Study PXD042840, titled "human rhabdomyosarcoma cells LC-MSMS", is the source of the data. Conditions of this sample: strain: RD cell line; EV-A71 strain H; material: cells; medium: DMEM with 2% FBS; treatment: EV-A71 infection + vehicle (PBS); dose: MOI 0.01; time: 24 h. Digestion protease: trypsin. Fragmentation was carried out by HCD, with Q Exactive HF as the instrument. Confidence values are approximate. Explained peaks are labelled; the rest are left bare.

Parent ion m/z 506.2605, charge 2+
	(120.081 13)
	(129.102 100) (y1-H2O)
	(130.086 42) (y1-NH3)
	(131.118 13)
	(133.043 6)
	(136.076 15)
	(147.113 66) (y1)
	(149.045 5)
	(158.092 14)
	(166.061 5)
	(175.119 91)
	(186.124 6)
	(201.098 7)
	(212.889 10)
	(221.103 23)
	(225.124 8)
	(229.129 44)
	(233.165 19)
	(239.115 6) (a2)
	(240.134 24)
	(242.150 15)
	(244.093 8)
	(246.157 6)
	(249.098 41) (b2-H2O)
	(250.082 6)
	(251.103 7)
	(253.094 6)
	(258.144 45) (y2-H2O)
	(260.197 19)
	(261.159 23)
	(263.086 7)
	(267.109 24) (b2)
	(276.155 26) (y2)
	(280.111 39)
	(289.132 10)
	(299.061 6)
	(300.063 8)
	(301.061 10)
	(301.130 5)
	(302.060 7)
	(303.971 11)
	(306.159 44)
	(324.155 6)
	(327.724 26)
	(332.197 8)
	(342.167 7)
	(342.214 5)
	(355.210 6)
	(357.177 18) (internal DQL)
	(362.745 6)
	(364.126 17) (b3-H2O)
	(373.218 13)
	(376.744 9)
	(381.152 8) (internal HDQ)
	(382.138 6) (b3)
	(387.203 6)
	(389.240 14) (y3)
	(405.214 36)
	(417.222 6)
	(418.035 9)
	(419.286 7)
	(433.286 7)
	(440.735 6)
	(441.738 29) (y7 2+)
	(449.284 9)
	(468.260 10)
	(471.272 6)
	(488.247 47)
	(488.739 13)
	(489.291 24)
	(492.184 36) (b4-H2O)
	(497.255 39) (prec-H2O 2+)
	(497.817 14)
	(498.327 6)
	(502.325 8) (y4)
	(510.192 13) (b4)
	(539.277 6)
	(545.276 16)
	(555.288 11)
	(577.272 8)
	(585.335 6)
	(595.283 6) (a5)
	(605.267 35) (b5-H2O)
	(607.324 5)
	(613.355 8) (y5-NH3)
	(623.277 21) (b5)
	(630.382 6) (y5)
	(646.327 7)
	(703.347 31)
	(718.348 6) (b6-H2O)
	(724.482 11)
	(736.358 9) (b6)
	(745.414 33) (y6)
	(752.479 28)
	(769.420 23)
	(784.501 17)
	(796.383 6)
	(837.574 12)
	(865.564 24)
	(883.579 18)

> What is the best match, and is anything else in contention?
EHDQLIEK (99%)

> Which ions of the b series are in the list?
b2, b3, b4, b5 and b6.